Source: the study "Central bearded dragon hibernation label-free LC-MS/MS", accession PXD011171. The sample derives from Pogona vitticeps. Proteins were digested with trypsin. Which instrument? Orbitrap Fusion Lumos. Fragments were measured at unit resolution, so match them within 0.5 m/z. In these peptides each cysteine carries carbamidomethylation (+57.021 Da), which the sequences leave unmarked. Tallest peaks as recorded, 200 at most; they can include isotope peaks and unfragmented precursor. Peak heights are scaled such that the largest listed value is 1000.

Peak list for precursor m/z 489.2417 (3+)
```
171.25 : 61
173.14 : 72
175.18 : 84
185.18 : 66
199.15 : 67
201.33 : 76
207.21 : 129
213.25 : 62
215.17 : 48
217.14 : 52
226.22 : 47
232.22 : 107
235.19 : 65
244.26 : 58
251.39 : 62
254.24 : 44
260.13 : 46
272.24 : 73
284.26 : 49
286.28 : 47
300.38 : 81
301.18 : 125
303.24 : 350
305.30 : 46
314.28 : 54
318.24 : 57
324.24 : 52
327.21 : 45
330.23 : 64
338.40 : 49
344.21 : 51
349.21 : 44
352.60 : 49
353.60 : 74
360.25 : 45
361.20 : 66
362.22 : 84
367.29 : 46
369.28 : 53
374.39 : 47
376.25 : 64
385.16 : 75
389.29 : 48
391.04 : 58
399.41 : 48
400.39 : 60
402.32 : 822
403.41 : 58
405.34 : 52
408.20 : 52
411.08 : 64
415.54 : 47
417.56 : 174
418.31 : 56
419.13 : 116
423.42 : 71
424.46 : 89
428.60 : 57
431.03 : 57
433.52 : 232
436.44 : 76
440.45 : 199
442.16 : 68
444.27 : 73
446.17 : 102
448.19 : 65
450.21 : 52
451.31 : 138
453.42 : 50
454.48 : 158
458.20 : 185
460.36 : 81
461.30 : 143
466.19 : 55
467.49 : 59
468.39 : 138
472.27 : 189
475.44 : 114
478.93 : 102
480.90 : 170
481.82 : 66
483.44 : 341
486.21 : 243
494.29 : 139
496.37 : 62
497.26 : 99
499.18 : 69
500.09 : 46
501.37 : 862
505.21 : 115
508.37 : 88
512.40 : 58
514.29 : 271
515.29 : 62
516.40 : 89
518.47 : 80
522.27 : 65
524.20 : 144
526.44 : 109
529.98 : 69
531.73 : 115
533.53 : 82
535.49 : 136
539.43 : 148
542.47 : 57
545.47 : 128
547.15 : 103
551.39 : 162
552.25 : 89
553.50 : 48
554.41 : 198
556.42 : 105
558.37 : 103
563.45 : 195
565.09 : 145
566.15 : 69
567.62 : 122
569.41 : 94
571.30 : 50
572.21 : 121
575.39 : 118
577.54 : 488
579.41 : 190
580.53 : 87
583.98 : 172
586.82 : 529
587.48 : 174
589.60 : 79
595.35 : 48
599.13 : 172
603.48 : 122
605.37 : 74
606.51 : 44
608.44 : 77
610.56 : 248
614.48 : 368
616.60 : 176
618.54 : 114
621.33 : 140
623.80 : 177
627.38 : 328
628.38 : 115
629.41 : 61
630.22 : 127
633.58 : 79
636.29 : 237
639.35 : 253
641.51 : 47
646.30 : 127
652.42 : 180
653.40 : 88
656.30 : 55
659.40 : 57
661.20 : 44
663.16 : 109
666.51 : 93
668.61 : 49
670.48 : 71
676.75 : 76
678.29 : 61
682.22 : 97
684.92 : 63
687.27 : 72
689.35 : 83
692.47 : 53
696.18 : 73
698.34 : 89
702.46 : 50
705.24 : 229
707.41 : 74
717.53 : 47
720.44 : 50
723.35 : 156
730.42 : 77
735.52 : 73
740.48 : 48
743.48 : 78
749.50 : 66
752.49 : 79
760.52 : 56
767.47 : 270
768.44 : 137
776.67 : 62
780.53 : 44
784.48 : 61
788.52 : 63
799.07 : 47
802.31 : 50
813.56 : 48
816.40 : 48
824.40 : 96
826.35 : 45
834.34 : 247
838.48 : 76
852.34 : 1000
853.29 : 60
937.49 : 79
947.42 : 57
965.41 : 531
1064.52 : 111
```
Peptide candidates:
- HYYDGSEIVVAGR (0.99)
Calculated mass: 1464.6997 Da
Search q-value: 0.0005
From protein: Inter-alpha-trypsin inhibitor heavy chain H3 (LOC110080622, A0ABM5FCM8)
Taxon: Pogona vitticeps
Peak identities: 175.18 y1 +R, 232.22 y2 +G, 303.24 y3 +A, 402.32 y4 +V, 501.37 y5 +V, 614.48 y6 +I, 743.48 y7 +E, 301.18 b2 +HY, 636.29 b5 +YDG, 723.35 b6 +S, 362.22 b6++, 852.34 b7 +E, 965.41 b8 +I, 1064.52 b9 +V, 646.30 b12++ +VAG, 834.34 b7-H2O, 403.41 y4 M+1, 853.29 b7 M+1